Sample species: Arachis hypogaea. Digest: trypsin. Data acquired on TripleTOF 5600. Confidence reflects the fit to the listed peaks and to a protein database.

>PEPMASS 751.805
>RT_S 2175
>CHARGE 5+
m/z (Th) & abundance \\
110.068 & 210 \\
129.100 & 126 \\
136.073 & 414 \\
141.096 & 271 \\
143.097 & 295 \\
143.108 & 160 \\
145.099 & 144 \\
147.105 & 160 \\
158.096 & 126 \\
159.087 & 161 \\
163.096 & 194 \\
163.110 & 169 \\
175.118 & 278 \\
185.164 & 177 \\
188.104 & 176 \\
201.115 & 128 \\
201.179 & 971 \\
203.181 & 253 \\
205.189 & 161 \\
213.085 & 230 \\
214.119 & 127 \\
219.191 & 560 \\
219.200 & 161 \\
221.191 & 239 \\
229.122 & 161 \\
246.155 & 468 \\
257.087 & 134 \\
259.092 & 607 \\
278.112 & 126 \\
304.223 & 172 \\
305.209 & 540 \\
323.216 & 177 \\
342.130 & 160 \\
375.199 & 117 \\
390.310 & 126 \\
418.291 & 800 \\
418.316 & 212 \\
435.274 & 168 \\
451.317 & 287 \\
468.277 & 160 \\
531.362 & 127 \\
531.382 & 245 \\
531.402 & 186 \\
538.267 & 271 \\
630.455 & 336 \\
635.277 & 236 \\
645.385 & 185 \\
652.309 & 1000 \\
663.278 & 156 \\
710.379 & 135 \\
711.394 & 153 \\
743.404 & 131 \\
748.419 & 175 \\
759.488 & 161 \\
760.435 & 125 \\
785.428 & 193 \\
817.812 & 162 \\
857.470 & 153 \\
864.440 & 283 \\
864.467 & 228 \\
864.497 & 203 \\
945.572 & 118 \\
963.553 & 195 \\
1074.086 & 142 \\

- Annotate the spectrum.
  175.118: y1+ +R
246.155: y2+ +A
375.199: y3+ +E
188.104: y3++
538.267: y4+ +Y
652.309: y5+ +N
864.467: y7+ +LV
418.291: b1+ +[iTRAQ8plex]-I
531.382: b2+ +L
630.455: b3+ +V
759.488: b4+ +E
945.572: b6+ +GE
817.812: b13+++
635.277: y5-NH3+
748.419: p-NH3^5
342.130: int(PDE)
857.470: int(PK[iTRAQ8plex]DPD)
136.073: immonium Y

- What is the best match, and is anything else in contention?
  [iTRAQ8plex]-ILVEGEK[iTRAQ8plex]WENPK[iTRAQ8plex]DPDEVLVNYEAR
Certainty: 99%

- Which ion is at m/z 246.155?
  Ion: y2+. m/z: 246.155. Corresponds to the last 2 residues (AR), charge 1+.

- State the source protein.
  peptidylprolyl isomerase (Ahy_A09g045817, A0A445BN90), residues 167 to 190 (not unique: other genes encoding it, 1).

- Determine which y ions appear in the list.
  y1, y2, y3, y4, y5 and y7.

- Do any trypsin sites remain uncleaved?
  Cleavage did not occur after K7 and K12; the total is 2.